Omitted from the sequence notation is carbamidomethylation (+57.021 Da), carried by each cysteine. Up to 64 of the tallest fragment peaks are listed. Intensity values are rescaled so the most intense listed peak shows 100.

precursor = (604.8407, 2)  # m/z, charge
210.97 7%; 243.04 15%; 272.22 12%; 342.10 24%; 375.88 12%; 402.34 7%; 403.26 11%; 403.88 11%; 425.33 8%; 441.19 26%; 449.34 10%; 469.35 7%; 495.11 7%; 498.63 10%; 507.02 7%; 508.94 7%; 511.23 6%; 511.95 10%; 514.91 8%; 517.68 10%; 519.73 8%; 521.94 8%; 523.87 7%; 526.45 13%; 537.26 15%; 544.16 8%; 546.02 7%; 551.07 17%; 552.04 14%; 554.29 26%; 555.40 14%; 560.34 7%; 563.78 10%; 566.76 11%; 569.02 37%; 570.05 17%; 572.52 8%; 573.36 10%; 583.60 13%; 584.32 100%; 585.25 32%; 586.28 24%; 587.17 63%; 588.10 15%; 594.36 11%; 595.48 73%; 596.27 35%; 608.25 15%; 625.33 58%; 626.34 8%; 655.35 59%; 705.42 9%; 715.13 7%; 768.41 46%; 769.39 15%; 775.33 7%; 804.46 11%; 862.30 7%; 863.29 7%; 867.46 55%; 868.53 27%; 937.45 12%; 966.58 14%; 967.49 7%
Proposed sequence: NGAVVLAPTNPR - 99%
Modifications: none
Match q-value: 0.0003
Order taken from the database: N1-A3, P8-N10, P11-R12
Fragment ions:
* 243.04 = b3
* 272.22 = y2
* 342.10 = b4
* 441.19 = b5
* 537.26 = b6-NH3
* 554.29 = b6
* 584.32 = y5
* 585.25 = y5 iso1
* 595.48 = precursor-H2O++
* 608.25 = b7-NH3
* 625.33 = b7
* 626.34 = b7 iso1
* 655.35 = y6
* 705.42 = b8-NH3
* 768.41 = y7
* 769.39 = y7 iso1
* 867.46 = y8
* 868.53 = y8 iso1
* 937.45 = b10
* 966.58 = y9
* 967.49 = y9 iso1

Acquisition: The proteins had been digested by trypsin. Acquired with CID fragmentation. The fragment scans are low resolution (about ±0.5 m/z).